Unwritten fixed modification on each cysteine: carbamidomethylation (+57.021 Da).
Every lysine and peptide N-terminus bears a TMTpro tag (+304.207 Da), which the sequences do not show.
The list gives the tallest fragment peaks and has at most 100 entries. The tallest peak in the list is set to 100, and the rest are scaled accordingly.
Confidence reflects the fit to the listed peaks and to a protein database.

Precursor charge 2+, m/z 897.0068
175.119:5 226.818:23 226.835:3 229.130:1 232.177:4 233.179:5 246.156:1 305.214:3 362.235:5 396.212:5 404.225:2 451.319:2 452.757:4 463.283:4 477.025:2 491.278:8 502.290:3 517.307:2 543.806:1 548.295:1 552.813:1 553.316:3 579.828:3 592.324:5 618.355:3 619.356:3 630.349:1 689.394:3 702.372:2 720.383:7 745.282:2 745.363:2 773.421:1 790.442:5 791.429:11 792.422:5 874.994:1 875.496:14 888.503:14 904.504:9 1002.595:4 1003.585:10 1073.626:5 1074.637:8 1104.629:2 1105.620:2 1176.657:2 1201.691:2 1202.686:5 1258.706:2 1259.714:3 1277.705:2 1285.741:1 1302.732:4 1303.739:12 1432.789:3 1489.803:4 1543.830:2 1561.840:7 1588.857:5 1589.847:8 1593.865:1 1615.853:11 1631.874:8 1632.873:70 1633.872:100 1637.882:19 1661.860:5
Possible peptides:
1. GETQALVTATLGTAR [0.99]
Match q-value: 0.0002; Measured neutral mass: 1791.999 Da
Peaks accounted for:
- 175.119: y1
- 229.130: y2-NH3
- 246.156: y2
- 305.214: tag ion
- 362.235: b1
- 404.225: y4
- 463.283: a2
- 491.278: b2
- 517.307: y5
- 592.324: b3
- 618.355: y6
- 689.394: y7
- 702.372: b4-H2O
- 720.383: b4
- 790.442: y8
- 791.429: b5
- 888.503: precursor-NH3(2+)
- 904.504: b6
- 1002.595: y10
- 1073.626: y11
- 1104.629: b8
- 1201.691: y12
- 1258.706: b10-H2O
- 1302.732: y13

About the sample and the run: The sample was digested using trypsin. Analysis was carried out on Orbitrap Fusion Lumos.